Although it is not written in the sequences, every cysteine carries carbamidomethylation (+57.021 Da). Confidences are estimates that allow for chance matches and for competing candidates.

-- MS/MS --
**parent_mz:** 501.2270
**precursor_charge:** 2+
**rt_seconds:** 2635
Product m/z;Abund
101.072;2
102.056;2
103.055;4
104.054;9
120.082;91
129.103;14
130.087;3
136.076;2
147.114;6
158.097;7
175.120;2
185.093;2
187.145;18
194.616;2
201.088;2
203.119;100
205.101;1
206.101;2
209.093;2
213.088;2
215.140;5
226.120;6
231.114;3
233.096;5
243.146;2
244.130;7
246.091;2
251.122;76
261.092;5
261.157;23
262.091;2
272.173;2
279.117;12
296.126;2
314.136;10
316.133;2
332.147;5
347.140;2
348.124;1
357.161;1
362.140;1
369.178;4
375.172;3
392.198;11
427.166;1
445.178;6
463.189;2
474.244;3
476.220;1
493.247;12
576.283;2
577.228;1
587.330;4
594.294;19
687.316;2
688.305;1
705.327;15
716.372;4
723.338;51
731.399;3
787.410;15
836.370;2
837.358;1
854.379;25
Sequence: FMETTMNK (very high)
Modified residues: none
Elemental formula: C42H68N10O14S2
Monoisotopic mass: 1000.4358 Da
Explained intensity: 66%
Backbone bonds with an ion: 7 of 7
Species: Homo sapiens
Precursor neutral mass: 1000.439 Da
Residues the ladder does not order: none
Ion assignments: 102.056 -> imm(E), 104.054 -> imm(M), 120.082 -> imm(F), 129.103 -> y1-H2O, 130.087 -> y1-NH3, 147.114 -> y1, 205.101 -> int TM-CO, 233.096 -> int TM, 243.146 -> y2-H2O, 244.130 -> y2-NH3, 246.091 -> int MN, 251.122 -> a2, 261.092 -> int ME, 261.157 -> y2, 279.117 -> b2, 314.136 -> int ETT-H2O, 332.147 -> int ETT, 347.140 -> int TMN, 362.140 -> int MET, 375.172 -> y3-NH3, 392.198 -> y3, 463.189 -> int METT, 476.220 -> y4-NH3, 493.247 -> y4, 576.283 -> y5-H2O, 594.294 -> y5, 705.327 -> y6-H2O, 723.338 -> y6, 836.370 -> y7-H2O, 837.358 -> y7-NH3, 854.379 -> y7

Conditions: The sample comes from Homo sapiens. Sample conditions: material: saliva; clinical group: healthy. Cleavage enzyme: trypsin. Tandem mass spectra were obtained by HCD.